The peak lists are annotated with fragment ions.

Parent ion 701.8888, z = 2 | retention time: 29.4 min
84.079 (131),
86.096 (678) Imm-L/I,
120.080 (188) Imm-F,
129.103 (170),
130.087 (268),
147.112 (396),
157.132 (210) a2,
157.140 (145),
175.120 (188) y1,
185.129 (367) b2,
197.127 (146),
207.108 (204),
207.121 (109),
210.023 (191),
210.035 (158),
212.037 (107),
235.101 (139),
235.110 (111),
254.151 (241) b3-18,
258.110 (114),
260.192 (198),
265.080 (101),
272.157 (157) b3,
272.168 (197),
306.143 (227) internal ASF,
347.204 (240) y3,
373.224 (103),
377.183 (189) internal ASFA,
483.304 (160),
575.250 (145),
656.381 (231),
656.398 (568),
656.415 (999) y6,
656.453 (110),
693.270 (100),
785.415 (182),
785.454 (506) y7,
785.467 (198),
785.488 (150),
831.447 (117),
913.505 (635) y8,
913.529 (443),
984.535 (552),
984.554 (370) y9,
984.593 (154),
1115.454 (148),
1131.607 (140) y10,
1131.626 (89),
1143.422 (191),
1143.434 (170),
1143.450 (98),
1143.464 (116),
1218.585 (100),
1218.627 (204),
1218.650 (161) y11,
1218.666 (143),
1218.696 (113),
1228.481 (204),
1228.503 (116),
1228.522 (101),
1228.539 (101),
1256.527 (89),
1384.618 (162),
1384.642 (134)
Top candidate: IASFAQEPVLTAR (confidence 99%)
PTMs: none
Chemical formula: C63H103N17O19
Calculated mass: 1401.7616 Da
Matched intensity: 40%
Cleavages seen: 8 of 12
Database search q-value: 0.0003
Precursor neutral mass: 1401.763 Da

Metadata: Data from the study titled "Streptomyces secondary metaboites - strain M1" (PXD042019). Species sampled: Streptomyces globisporus. Sample conditions: strain: M1 (rhizosphere isolate); material: mycelium (intracellular proteins); time: 3 days; extract: tryptic/Lys-C peptides of TCA-precipitated protein. Proteins were proteolysed with trypsin. Note that the instrument was TripleTOF 5600.